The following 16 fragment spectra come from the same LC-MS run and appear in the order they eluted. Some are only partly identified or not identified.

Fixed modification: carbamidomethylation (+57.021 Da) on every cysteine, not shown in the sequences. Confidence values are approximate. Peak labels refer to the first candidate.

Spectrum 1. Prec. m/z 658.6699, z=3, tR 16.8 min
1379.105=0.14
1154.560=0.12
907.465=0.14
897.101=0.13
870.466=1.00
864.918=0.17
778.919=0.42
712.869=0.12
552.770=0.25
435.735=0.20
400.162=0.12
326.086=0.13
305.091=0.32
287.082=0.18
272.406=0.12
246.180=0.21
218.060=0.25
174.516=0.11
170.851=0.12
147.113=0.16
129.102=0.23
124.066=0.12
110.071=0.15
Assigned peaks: y1 +K at 147.113, y2 +V at 246.180, y9 at 870.466, y9²⁺ at 435.735, y15²⁺ at 778.919, b2 +CG at 218.060, b3 +S at 305.091, b10²⁺ at 552.770, b17²⁺ at 864.918, y1-H2O at 129.102, b3-H2O at 287.082, b4-H2O at 400.162, Imm-H at 110.071
Matches:
* CGSLGNIHHKPGGGQVEVK | 0.90
Chemical formula: C83H136N28O26S

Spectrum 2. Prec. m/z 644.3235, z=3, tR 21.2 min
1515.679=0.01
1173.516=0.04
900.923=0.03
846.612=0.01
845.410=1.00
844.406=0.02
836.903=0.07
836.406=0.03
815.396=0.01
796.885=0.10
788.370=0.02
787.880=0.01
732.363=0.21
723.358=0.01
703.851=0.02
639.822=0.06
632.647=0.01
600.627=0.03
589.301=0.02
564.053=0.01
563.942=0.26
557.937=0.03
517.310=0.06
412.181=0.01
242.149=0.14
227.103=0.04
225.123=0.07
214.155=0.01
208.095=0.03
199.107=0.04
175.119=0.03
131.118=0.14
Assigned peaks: y1 +R at 175.119, y5 at 517.310, y12²⁺ at 589.301, y13²⁺ +T at 639.822, y14²⁺ +Q at 703.851, y15²⁺ +G at 732.363, y16²⁺ +E at 796.885, y17²⁺ +P at 845.410, y17³⁺ at 563.942, b2 +LQ at 242.149, y15-H2O²⁺ at 723.358, y16-H2O²⁺ at 787.880, y16-NH3²⁺ at 788.370, y17-H2O²⁺ at 836.406, y17-NH3²⁺ at 836.903, y18-NH3²⁺ at 900.923, b2-NH3 at 225.123, a2 at 214.155, int PE-CO at 199.107, int PE at 227.103, int QPEG at 412.181
Matches:
* LQPEGQTSGSSRADGVSVR | 0.90
Chemical formula: C77H131N27O31

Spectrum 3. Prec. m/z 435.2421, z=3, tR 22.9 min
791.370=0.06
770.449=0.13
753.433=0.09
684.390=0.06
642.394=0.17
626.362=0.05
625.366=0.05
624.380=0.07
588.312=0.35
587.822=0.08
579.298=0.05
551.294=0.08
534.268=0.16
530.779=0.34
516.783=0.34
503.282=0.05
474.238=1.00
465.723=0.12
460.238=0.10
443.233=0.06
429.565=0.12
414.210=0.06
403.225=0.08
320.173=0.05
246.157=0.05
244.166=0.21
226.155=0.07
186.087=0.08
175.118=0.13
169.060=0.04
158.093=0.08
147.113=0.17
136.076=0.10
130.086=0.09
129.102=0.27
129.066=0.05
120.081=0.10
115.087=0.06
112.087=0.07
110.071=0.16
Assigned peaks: y1 +K at 147.113, y2 +P at 244.166, y5 +ERI at 642.394, y6 +Q at 770.449, b2 +RY at 320.173, b4 +DV at 534.268, b6 +QE at 791.370, b7²⁺ +R at 474.238, b8²⁺ +I at 530.779, y1-H2O at 129.102, y1-NH3 at 130.086, y2-H2O at 226.155, y5-H2O at 624.380, y5-NH3 at 625.366, y6-NH3 at 753.433, b7-NH3²⁺ at 465.723, parent-NH3³⁺ at 429.565, int QER at 414.210, Imm-R-NH3 at 112.087, Imm-Y at 136.076
Matches:
* RYDVQERIPK | 0.99
Chemical formula: C57H94N18O17

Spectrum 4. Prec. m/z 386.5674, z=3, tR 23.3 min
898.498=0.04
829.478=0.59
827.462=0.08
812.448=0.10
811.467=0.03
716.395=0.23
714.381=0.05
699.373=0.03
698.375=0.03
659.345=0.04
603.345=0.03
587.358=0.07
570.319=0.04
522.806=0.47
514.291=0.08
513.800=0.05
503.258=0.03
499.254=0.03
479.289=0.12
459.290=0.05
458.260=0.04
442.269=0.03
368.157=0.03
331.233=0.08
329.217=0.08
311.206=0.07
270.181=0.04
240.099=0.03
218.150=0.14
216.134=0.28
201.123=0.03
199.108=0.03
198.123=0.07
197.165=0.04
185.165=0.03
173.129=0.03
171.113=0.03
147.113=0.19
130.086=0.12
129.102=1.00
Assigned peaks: y1 +K at 147.113, y2 +A at 218.150, y3 +L at 331.233, y4 +Q at 459.290, y5 +Q at 587.358, y6 +E at 716.395, y7 +L at 829.478, y8²⁺ +K at 479.289, y9²⁺ +S at 522.806, b2 +IS at 201.123, b3 +K at 329.217, b7 at 827.462, y1-H2O at 129.102, y1-NH3 at 130.086, y4-NH3 at 442.269, y5-NH3 at 570.319, y6-H2O at 698.375, y6-NH3 at 699.373, y7-H2O at 811.467, y7-NH3 at 812.448, y9-H2O²⁺ at 513.800, y9-NH3²⁺ at 514.291, b3-H2O at 311.206, a2 at 173.129, int SK-H2O at 198.123, int SK at 216.134, int SKLE at 458.260, int LEQQ at 499.254
Matches:
* ISKLEQQLAK | 0.99
Chemical formula: C51H92N14O16

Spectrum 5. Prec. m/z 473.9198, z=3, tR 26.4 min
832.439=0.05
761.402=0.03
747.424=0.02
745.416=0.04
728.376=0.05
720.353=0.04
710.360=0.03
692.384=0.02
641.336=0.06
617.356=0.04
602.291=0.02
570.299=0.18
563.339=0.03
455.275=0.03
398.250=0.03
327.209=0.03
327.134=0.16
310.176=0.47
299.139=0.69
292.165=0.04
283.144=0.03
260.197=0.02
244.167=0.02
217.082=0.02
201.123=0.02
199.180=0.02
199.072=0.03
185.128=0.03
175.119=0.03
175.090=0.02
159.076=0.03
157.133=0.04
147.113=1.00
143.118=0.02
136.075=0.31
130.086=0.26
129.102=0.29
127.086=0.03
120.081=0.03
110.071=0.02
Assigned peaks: y1 +K at 147.113, y2 +L at 260.197, y7 at 747.424, b6 at 602.291, y1-H2O at 129.102, y1-NH3 at 130.086
Matches:
* RATTGDASESALLK | 0.90
Chemical formula: C58H102N18O23

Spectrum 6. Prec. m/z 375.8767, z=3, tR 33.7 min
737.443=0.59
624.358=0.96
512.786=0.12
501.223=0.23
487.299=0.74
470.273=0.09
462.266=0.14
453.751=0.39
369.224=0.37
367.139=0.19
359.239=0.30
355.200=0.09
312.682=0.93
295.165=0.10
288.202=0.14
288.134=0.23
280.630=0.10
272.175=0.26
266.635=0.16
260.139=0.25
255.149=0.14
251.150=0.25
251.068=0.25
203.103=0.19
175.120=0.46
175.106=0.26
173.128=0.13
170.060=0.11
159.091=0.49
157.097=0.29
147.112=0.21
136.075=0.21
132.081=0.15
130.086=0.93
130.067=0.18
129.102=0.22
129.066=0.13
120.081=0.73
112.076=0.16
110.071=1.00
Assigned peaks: y1 +R at 175.120, y2 +L at 288.202, y3 +A at 359.239, y4 +Q at 487.299, y5 +H at 624.358, y5²⁺ at 312.682, y6 +L at 737.443, y6²⁺ at 369.224, y7²⁺ +W at 462.266, y8²⁺ +T at 512.786, b2 +TT at 203.103, y4-NH3 at 470.273, y7-NH3²⁺ at 453.751, a2 at 175.106, int LH at 251.150, int TW-CO at 260.139, int TW at 288.134, Imm-H at 110.071, Imm-W at 159.091
Matches:
* TTWLHQALR | 0.99
Chemical formula: C51H80N16O13

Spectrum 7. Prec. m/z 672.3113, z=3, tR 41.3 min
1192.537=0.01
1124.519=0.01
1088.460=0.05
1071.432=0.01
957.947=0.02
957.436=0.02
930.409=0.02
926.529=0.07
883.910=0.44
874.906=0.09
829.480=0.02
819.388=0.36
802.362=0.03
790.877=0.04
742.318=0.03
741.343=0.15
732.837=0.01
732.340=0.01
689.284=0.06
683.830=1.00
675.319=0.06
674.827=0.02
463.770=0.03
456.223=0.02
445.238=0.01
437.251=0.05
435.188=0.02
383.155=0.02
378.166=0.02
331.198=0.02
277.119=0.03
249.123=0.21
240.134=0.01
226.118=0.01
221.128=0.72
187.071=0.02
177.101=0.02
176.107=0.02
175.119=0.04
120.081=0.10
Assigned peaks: y1 +R at 175.119, y3 +VY at 437.251, y11²⁺ at 683.830, y12²⁺ +D at 741.343, y13²⁺ +V at 790.877, y14²⁺ +G at 819.388, y15²⁺ +E at 883.910, y16²⁺ +F at 957.436, b2 +TF at 249.123, b3 +E at 378.166, b4 +G at 435.188, b13²⁺ at 732.340, y9-NH3 at 1124.519, y11-H2O²⁺ at 674.827, y11-NH3²⁺ at 675.319, y12-NH3²⁺ at 732.837, y15-H2O²⁺ at 874.906, a2 at 221.128, int EG at 187.071, int PQ at 226.118, int FE at 277.119, Imm-F at 120.081
Matches:
* TFEGVDPQNTSMRDVYR | 0.99
Chemical formula: C85H131N25O30S

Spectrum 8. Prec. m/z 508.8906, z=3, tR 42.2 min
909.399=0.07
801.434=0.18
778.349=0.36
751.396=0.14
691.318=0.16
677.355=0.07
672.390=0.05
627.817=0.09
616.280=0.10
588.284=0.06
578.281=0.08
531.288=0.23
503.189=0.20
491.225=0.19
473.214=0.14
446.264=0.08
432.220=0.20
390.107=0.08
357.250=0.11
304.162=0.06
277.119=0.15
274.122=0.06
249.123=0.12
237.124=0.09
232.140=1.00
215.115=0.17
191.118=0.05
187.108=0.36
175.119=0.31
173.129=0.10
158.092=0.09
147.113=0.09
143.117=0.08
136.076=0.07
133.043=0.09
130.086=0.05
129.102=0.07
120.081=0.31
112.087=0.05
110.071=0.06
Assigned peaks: y1 +R at 175.119, y2 +E at 304.162, y3 +Q at 432.220, y4 +V at 531.288, y5 +C at 691.318, y6 +S at 778.349, y7 +M at 909.399, b2 +LC at 274.122, b4 +ND at 503.189, b5 +L at 616.280, y1-NH3 at 158.092, a5 at 588.284, int CND at 390.107, Imm-R-NH3 at 112.087, Imm-C(cam) at 133.043
Matches:
* LCNDLMSCVQER | 0.99
Chemical formula: C59H101N19O22S3

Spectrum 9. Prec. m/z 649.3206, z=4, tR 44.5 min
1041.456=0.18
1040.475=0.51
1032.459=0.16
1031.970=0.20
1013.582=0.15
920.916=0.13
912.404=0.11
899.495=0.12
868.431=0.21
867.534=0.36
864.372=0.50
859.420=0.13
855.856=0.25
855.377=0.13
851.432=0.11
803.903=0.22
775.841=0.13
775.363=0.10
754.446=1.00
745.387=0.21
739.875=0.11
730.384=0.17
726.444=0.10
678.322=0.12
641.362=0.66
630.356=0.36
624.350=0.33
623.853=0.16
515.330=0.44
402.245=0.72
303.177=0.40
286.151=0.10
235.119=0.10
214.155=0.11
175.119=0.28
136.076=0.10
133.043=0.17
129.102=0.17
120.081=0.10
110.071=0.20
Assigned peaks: y1 +R at 175.119, y2 +Q at 303.177, y3 +V at 402.245, y4 +L at 515.330, y5 +D at 630.356, y6 +D at 745.387, y7 +N at 859.420, y14²⁺ at 864.372, y15²⁺ +L at 920.916, b5 at 641.362, b6 +L at 754.446, b7 +L at 867.534, b12²⁺ at 739.875, b13²⁺ +Q at 803.903, b14²⁺ +E at 868.431, b17²⁺ +NDD at 1040.475, y2-NH3 at 286.151, y13-NH3²⁺ at 775.841, y14-NH3²⁺ at 855.856, y15-NH3²⁺ at 912.404, b17-NH3²⁺ at 1031.970, Imm-H at 110.071, Imm-C(cam) at 133.043
Matches:
* LREIELLCQEHGQENDDLVQR | 0.99
Chemical formula: C107H176N34O39S

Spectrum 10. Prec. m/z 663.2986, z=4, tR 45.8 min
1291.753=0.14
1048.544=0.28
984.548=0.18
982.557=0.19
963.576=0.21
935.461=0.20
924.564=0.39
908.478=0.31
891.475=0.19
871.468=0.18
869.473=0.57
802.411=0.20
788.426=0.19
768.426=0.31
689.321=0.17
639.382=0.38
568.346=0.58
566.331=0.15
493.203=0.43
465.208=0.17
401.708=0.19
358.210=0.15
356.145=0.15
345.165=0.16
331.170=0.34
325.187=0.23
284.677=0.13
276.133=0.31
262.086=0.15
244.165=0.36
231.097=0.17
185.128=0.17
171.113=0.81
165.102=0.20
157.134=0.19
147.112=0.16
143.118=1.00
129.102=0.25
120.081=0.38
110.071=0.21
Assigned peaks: y1 +K at 147.112, b2 +AL at 185.128, y1-H2O at 129.102, a2 at 157.134, Imm-F at 120.081
Matches:
* ALAEEVEVQDGPNDDGEMFM[Oxidation]RPGK | 0.30
* ALAEEVEVQDGPNDDGEM[Oxidation]FMRPGK | 0.30
Another precursor seems to contribute: VAPEEHPMLLTEAPLNPK, charge 3, m/z 662.69; its peaks: b2 at 171.113, y2 at 244.165, y3 at 358.210, y5 at 568.346, y6 at 639.382, y7 at 768.426, y8 at 869.473, y9 at 982.557

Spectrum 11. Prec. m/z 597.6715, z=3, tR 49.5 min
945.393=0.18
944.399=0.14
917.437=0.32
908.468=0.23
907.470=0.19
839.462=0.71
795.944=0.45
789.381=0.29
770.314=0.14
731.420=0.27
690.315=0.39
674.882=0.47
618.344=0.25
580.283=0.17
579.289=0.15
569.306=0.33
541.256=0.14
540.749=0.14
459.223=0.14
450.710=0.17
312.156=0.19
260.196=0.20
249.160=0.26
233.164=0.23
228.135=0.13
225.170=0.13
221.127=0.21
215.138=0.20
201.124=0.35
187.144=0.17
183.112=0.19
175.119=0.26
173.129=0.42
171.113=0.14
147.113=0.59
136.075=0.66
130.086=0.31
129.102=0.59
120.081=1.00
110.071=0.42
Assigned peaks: y1 +K at 147.113, y2 +L at 260.196, y11²⁺ at 618.344, y12²⁺ +I at 674.882, y13²⁺ +I at 731.420, y14²⁺ +E at 795.944, y15²⁺ +S at 839.462, b2 +LS at 201.124, y1-H2O at 129.102, y1-NH3 at 130.086, b2-H2O at 183.112, b3-H2O at 312.156, a2 at 173.129, int TL-CO at 187.144, int TL at 215.138, Imm-Y at 136.075
Matches:
* LSEIIAARGDYIQTLK | 0.90
Chemical formula: C80H135N21O25

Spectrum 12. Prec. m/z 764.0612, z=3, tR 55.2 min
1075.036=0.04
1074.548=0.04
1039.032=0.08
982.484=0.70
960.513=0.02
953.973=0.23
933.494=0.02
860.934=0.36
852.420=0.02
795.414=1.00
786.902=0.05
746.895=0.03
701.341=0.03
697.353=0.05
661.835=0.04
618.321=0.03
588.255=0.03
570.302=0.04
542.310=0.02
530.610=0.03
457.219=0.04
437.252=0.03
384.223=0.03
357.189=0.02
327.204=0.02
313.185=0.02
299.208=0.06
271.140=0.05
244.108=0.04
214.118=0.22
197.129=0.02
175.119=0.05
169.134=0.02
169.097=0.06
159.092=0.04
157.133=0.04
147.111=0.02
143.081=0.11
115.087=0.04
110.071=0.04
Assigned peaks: y1 +R at 175.119, y11²⁺ at 618.321, y12²⁺ +S at 661.835, y13²⁺ +A at 697.353, y15²⁺ +PV at 795.414, y16²⁺ +M at 860.934, y17²⁺ +W at 953.973, y18²⁺ +G at 982.484, y19²⁺ +I at 1039.032, y20²⁺ +A at 1074.548, b2 +AA at 143.081, b3 +A at 214.118, b4 +I at 327.204, b5 +G at 384.223, b6 +W at 570.302, b7 +M at 701.341, y8-NH3 at 933.494, y15-NH3²⁺ at 786.902, y16-NH3²⁺ at 852.420, a2 at 115.087, a4 at 299.208, a6 at 542.310, int PA at 169.097, int PV-CO at 169.134, int PV at 197.129, int GW at 244.108, int AAIG at 313.185, int IGW at 357.189, Imm-W at 159.092
Matches:
* AAAIGWMPVASGPMPAPPRQER | 0.90
Chemical formula: C101H160N30O27S2

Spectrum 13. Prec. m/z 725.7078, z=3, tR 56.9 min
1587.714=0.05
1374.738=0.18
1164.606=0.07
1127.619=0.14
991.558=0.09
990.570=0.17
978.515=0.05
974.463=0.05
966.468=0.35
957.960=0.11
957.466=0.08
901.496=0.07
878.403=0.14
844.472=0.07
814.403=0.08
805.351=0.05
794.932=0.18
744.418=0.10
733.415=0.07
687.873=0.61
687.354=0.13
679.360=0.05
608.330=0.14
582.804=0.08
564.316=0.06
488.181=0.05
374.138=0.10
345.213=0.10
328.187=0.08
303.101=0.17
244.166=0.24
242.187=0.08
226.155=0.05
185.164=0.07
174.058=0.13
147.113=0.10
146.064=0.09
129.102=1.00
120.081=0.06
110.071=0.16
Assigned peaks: y6 at 608.330, y9 +QNK at 978.515, y10 +W at 1164.606, y10²⁺ at 582.804, y12 +PI at 1374.738, y12²⁺ at 687.873, y13²⁺ +I at 744.418, y14²⁺ +T at 794.932, y15²⁺ +V at 844.472, y16²⁺ +N at 901.496, b1 +[Acetyl]-M at 174.058, b2 +E at 303.101, b3 +A at 374.138, b4 +N at 488.181, y12-NH3²⁺ at 679.360, a1 at 146.064, int KP at 226.155, Imm-H at 110.071
Matches:
* [Acetyl]-MEANVTIPIWQNKPHGAAR | 0.99
Chemical formula: C96H151N29O27S

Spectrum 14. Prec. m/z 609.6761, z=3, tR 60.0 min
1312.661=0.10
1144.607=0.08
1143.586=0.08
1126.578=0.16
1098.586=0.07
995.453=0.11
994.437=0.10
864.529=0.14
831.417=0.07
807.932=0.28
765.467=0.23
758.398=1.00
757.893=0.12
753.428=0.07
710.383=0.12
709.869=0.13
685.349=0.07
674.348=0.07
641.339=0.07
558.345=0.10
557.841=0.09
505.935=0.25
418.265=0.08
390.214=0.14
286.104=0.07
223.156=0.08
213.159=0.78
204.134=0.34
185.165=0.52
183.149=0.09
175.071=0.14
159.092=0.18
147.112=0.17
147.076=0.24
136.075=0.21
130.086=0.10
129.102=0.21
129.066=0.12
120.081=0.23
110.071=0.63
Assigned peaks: y1 +K at 147.112, y2 +G at 204.134, y3 +W at 390.214, y12²⁺ at 674.348, y13²⁺ +A at 709.869, y14²⁺ +P at 758.398, y14³⁺ at 505.935, y15²⁺ +V at 807.932, b2 +VL at 213.159, y1-H2O at 129.102, y1-NH3 at 130.086, a2 at 185.165, int SS-CO at 147.076, int SS at 175.071, Imm-W at 159.092
Matches:
* VLVPATDRNALSSLWGK | 0.90
Chemical formula: C82H135N23O24

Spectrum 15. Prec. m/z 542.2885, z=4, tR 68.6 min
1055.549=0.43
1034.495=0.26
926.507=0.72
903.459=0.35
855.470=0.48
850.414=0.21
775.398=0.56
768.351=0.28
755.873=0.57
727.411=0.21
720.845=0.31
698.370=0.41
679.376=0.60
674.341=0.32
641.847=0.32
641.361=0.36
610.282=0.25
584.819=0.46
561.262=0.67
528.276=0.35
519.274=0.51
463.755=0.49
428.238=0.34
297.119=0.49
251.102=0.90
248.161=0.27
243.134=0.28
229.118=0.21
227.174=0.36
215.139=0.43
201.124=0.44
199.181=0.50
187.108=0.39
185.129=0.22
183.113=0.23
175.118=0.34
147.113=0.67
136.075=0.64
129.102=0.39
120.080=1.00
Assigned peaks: y1 +K at 147.113, y2 +T at 248.161, y7 at 727.411, y9 +GA at 855.470, y9²⁺ at 428.238, y10 +A at 926.507, y10²⁺ at 463.755, y11 +E at 1055.549, y11²⁺ at 528.276, y12²⁺ +L at 584.819, y13²⁺ +L at 641.361, y1-H2O at 129.102, y11-H2O²⁺ at 519.274, b3-H2O at 297.119, b6-H2O at 610.282, b8-H2O at 768.351
Matches:
* EGQVDVASVLLEAGAAHSLATK | 0.90
Chemical formula: C93H156N26O33

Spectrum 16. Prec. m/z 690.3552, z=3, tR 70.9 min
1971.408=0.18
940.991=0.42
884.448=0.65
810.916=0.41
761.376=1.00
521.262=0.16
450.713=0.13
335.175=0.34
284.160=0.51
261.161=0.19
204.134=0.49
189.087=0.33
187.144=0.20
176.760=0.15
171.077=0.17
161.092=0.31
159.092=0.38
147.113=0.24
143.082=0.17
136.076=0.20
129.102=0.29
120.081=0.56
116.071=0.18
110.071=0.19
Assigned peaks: y1 +K at 147.113, y2 +G at 204.134, y3 +M at 335.175, y13²⁺ at 761.376, y14²⁺ +V at 810.916, y15²⁺ +F at 884.448, y16²⁺ +L at 940.991, b2 +ST at 189.087, y1-H2O at 129.102, b2-H2O at 171.077, b3-H2O at 284.160, a2 at 161.092, int LF at 261.161, Imm-F at 120.081, Imm-Y at 136.076, Imm-W at 159.092
Matches:
* STLFVPRLPDSYATWMGK | 0.90
Chemical formula: C96H145N23O26S

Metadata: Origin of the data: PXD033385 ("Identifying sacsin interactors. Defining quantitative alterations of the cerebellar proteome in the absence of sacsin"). Species in the dataset: Homo sapiens and Mus musculus. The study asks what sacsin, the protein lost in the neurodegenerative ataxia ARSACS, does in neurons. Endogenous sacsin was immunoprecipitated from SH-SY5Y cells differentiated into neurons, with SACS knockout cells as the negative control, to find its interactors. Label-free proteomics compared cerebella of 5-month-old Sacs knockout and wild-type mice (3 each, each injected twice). Sample conditions: strain: C57BL/6; material: cerebellum; genotype: Sacs knockout; extract: whole tissue lysate (8 M urea); method: Orbitrap Exploris 480. Proteolysis: trypsin. Precursors were fragmented using HCD.